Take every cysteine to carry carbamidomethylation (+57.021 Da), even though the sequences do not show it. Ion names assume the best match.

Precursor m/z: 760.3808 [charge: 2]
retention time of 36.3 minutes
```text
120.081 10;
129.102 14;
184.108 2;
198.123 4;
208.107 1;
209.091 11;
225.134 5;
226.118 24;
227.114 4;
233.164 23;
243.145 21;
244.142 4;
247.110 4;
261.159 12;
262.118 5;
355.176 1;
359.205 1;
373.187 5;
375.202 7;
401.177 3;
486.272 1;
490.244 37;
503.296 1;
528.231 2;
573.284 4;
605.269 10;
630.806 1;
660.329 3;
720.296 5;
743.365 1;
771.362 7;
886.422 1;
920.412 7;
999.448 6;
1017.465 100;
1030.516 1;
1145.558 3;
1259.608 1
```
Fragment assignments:
mz,ion
247.110,y2
490.244,y4
605.269,y5
720.296,y6
920.412,y8
1017.465,y9
1145.558,y10
573.284,y10²⁺
1259.608,y11
261.159,b2
375.202,b3
503.296,b4
1030.516,b9
999.448,y9-H2O
486.272,b4-NH3
233.164,a2
243.145,int NK
244.142,int SR
262.118,int FN
528.231,int PSIDD
120.081,F immonium
Peptide: LFNKPSIDDSRPM (prob. 0.99)
Modified residues: none; Bond coverage: 8 of 12; Protein match: Putative ankyrin repeat domain-containing protein 26-like protein (ANKRD26P1, Q6NSI1); Position in protein: 267-279; Protein's organism: Homo sapiens; Order not shown by the fragments: L1-F2, S6-I7, S10-R11, P12-M13

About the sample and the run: Species of origin: Homo sapiens. The fragmentation method was HCD.